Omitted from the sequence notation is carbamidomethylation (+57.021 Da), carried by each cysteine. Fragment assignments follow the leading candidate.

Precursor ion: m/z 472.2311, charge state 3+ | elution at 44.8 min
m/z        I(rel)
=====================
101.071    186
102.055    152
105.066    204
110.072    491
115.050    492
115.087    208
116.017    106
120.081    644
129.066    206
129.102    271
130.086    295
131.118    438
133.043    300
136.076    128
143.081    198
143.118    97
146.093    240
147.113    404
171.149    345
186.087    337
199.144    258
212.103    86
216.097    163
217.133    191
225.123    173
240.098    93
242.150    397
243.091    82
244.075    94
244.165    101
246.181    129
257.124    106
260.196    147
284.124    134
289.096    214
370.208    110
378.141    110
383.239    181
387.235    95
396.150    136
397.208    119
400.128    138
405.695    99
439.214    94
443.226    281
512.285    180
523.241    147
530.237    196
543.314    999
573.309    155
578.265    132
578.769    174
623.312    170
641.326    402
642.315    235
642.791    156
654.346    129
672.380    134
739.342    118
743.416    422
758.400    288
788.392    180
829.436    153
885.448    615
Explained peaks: y1 = 147.113 | y2 = 246.181 | y3 = 383.239 | y4 = 512.285 | y5 = 641.326 | y6 = 788.392 | y7 = 885.448 | y7 2+ = 443.226 | y8 2+ = 523.241 | b2 = 242.150 | b3 = 370.208 | b4 = 530.237 | y1-H2O = 129.102 | y1-NH3 = 130.086 | y5-H2O = 623.312 | y9-H2O 2+ = 578.265 | y10-NH3 2+ = 642.791 | b2-NH3 = 225.123 | internal EEH-H2O = 378.141 | internal EEH = 396.150 | internal PFEEHV = 739.342 | immonium Q = 101.071 | immonium E = 102.055 | immonium H = 110.072 | immonium F = 120.081 | immonium C(cam) = 133.043 | y9-H2O 2+ 13C = 578.769
Proposed peptides:
1. LQQCPFEEHVK (near certain)
Modifications: only the fixed ones
Elemental formula: C62H95N17O19S
Precursor mass error: +0.3 ppm
Intensity explained: 47%
Cleavages seen: 9 of 10
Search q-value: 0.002
Measured neutral mass: 1413.671 Da

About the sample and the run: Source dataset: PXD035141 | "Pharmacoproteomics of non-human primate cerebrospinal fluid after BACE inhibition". In terms of species, the sample is from Macaca mulatta. The sample: material: cerebrospinal fluid. Peptides were produced with trypsin as the protease. Mass spectrometer: Q Exactive. Fragmentation method: HCD.